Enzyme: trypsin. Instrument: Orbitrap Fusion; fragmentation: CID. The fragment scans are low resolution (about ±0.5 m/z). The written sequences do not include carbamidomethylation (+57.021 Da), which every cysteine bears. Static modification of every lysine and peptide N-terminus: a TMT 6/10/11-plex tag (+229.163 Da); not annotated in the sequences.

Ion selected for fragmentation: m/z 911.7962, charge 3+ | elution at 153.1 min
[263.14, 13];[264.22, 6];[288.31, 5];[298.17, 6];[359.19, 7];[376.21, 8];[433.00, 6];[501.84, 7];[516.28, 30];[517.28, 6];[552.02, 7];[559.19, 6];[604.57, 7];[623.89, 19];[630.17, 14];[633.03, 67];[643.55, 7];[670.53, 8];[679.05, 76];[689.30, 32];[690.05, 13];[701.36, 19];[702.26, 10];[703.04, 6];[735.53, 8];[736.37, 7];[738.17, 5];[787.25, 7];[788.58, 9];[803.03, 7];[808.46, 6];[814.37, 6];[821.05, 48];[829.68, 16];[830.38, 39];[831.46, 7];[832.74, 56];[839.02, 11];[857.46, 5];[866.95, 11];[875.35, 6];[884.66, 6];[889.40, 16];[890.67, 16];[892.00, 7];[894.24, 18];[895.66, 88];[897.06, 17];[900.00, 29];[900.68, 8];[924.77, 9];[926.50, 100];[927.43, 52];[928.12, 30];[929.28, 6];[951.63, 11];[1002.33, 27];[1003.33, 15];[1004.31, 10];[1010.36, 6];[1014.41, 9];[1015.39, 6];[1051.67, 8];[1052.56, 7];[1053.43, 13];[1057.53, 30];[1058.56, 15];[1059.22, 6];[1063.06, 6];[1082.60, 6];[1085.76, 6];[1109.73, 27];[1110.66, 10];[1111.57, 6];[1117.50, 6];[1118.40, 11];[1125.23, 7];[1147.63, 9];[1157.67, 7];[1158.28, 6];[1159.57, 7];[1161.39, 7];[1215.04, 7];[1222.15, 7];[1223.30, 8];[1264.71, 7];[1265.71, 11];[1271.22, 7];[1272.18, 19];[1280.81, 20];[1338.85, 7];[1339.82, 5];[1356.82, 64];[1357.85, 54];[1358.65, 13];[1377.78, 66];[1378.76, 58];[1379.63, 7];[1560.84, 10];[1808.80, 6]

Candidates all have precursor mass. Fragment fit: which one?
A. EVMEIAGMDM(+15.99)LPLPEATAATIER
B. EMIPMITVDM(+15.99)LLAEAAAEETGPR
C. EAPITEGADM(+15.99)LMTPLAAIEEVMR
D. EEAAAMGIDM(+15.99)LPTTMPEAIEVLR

The answer is EEAAAMGIDM(+15.99)LPTTMPEAIEVLR, option D.

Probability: 99%
Fragment ions: [(288.31, "y2"), (516.28, "y4"), (926.50, "y8"), (1057.53, "y9"), (1356.82, "y12"), (679.05, "y12++"), (735.53, "y13++"), (951.63, "y17++"), (359.19, "b1"), (559.19, "b3"), (701.36, "b5"), (889.40, "b7"), (1002.33, "b8"), (1117.50, "b9"), (1264.71, "b10"), (633.03, "b10++"), (1377.78, "b11"), (689.30, "b11++"), (788.58, "b13++"), (839.02, "b14++"), (1053.43, "b18++"), (1109.73, "b19++"), (857.46, "y15-H2O++"), (814.37, "b6-H2O"), (895.66, "b15-H2O++"), (1271.22, "b22-H2O++"), (630.17, "b4 or y11++"), (517.28, "y4 isotope"), (702.26, "b5 isotope"), (927.43, "y8 isotope"), (1003.33, "b8 isotope"), (1058.56, "y9 isotope"), (1357.85, "y12 isotope"), (1378.76, "b11 isotope")]